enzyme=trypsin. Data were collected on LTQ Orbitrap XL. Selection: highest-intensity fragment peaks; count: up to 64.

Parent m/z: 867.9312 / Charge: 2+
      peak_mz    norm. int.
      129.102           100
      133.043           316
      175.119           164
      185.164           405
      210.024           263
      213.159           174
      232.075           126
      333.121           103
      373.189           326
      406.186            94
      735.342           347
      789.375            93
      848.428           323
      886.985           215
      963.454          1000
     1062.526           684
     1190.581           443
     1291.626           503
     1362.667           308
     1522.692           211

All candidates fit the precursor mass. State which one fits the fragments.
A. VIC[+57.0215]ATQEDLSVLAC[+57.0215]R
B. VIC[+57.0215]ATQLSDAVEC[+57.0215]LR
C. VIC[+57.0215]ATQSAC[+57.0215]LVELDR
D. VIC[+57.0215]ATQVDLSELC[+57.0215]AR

The answer is D.

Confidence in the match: 99%
Assigned peaks:
  175.119 y1
  406.186 y3
  735.342 y6
  848.428 y7
  963.454 y8
  1062.526 y9
  1190.581 y10
  1291.626 y11
  1362.667 y12
  1522.692 y13
  213.159 b2
  373.189 b3
  185.164 a2
  232.075 int(C[+57.0215]A)
  333.121 int(C[+57.0215]AT)
  133.043 immonium C(cam)